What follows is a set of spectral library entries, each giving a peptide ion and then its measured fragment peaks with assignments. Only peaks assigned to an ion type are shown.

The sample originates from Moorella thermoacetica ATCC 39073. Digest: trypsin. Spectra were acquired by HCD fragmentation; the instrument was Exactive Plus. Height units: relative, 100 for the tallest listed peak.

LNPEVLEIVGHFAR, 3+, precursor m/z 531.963
- mass 110.071 h 13.1 id Imm-H
- mass 120.080 h 16.2 id Imm-F
- mass 175.118 h 18.9 id y1
- mass 185.164 h 13.8 id internal-VL-28
- mass 199.107 h 43.4 id internal-PE-28
- mass 200.138 h 16.5 id a2
- mass 211.107 h 37.3 id b2-17
- mass 213.159 h 9.8 id internal-VL
- mass 215.138 h 8.1 id internal-LE-28
- mass 227.101 h 100.0 id internal-PE
- mass 228.133 h 42.0 id b2
- mass 243.132 h 15.0 id internal-LE
- mass 246.156 h 8.1 id y2
- mass 265.643 h 12.6 id y4^2
- mass 294.154 h 15.8 id y5^2
- mass 326.169 h 51.5 id internal-PEV
- mass 342.200 h 12.6 id internal-EVL
- mass 343.690 h 9.7 id y6^2
- mass 393.221 h 19.8 id y3
- mass 400.230 h 9.5 id y7^2
- mass 439.253 h 11.8 id internal-PEVL
- mass 456.251 h 40.5 id y12^3
- mass 464.751 h 9.0 id y8^2
- mass 521.293 h 20.1 id y9^2
- mass 530.280 h 17.9 id y4
- mass 568.294 h 24.7 id internal-PEVLE
- mass 570.827 h 20.1 id y10^2
- mass 587.301 h 84.9 id y5
- mass 635.348 h 9.6 id y11^2
- mass 681.376 h 14.7 id internal-PEVLEI
- mass 683.873 h 17.5 id y12^2
- mass 686.368 h 73.4 id y6
- mass 799.452 h 44.8 id y7
- mass 928.494 h 55.0 id y8
- mass 1041.578 h 45.9 id y9
- mass 1140.644 h 24.3 id y10
Probability correct: 99%

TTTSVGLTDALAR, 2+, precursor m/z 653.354
- mass 157.097 h 7.3 id internal-VG
- mass 161.092 h 2.5 id internal-TS-28
- mass 171.076 h 5.9 id internal-TS-18
- mass 175.107 h 15.3 id a2
- mass 175.119 h 6.1 id y1
- mass 185.092 h 18.8 id b2-18
- mass 189.087 h 4.4 id internal-TS
- mass 203.102 h 21.4 id b2
- mass 246.156 h 3.8 id y2
- mass 286.139 h 14.8 id b3-18
- mass 373.171 h 14.2 id b4-18
- mass 391.180 h 2.8 id b4
- mass 430.276 h 19.2 id y4
- mass 472.239 h 3.6 id b5-18
- mass 543.300 h 2.3 id y11-18^2
- mass 545.303 h 8.5 id y5
- mass 646.350 h 25.1 id y6
- mass 759.434 h 14.1 id y7
- mass 798.447 h 2.1 id y8-18
- mass 816.455 h 100.0 id y8
- mass 915.523 h 22.0 id y9
- mass 1002.556 h 23.1 id y10
- mass 1103.603 h 19.8 id y11
Probability correct: 99%

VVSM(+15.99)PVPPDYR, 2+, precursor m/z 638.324
- mass 136.076 h 19.5 id Imm-Y
- mass 169.134 h 17.8 id internal-PV-28
- mass 171.149 h 29.7 id a2
- mass 175.119 h 29.8 id y1
- mass 197.129 h 8.9 id internal-PV
- mass 199.144 h 17.2 id b2
- mass 217.064 h 8.8 id internal-SM(+15.99)-18
- mass 235.075 h 19.6 id internal-SM(+15.99)
- mass 268.166 h 14.9 id b3-18
- mass 286.176 h 13.8 id b3
- mass 324.161 h 15.3 id y5^2
- mass 338.182 h 61.1 id y2
- mass 415.201 h 9.7 id b4-18
- mass 606.329 h 8.2 id precursor-64^2
- mass 629.305 h 14.8 id y5-18
- mass 630.286 h 7.9 id y5-17
- mass 647.315 h 69.8 id y5
- mass 746.386 h 7.0 id y6
- mass 843.436 h 100.0 id y7
- mass 1013.502 h 9.4 id y9-64
Probability correct: 99%

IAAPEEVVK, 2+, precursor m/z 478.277
- mass 70.066 h 24.8 id Imm-P
- mass 72.082 h 6.3 id Imm-V
- mass 84.045 h 8.5 id Imm-E-18
- mass 84.082 h 7.6 id Imm-K-17
- mass 86.097 h 100.0 id Imm-L/I
- mass 102.056 h 6.6 id Imm-E
- mass 129.103 h 11.7 id y1-18
- mass 130.087 h 3.4 id y1-17
- mass 147.113 h 6.0 id y1
- mass 157.134 h 17.9 id a2
- mass 185.129 h 28.4 id b2
- mass 256.166 h 3.0 id b3
- mass 350.698 h 10.8 id y6^2
- mass 356.145 h 5.0 id internal-PEE
- mass 455.215 h 6.1 id internal-PEEV
- mass 700.387 h 11.5 id y6
- mass 771.425 h 8.9 id y7
- mass 842.465 h 5.6 id y8
Probability correct: 99%